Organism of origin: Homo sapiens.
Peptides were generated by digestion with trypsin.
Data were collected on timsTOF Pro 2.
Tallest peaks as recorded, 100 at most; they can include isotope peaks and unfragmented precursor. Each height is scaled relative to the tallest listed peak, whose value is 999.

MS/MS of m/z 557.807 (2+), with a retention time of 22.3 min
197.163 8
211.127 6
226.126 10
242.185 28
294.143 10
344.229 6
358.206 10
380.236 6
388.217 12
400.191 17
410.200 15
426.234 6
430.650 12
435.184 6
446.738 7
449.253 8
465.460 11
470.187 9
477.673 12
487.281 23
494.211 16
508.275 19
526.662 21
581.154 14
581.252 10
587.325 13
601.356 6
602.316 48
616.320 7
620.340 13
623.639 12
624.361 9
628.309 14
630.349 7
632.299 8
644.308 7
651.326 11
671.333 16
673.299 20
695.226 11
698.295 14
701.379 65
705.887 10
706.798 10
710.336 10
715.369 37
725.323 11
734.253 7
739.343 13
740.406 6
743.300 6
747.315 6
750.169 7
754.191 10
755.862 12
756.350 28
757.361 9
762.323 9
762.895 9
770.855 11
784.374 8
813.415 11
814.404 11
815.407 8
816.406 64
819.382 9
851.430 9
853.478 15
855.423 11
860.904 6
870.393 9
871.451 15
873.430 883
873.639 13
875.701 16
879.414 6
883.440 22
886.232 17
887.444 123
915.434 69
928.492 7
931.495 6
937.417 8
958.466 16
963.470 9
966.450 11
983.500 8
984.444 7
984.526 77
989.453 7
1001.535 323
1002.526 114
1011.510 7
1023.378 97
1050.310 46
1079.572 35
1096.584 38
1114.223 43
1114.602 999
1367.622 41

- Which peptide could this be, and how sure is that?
  LKGDVDVSGPK (very high, 99%)

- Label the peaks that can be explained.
  b2: 242.19
y4: 388.22
y8-NH3++: 400.19
y5: 487.28
y6: 602.32
y7: 701.38
y8: 816.41
y9-H2O: 855.42
b9: 871.45
y9: 873.43
y10-H2O: 983.50
y10: 1001.54
precursor: 1114.60

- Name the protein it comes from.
  Neuroblast differentiation-associated protein AHNAK (AHNAK, Q09666), residues 3307 to 3317.

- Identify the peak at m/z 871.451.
  mz=871.451; ion=b9; description=the first 9 residues (LKGDVDVSG), charge 1+

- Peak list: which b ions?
  b2 and b9.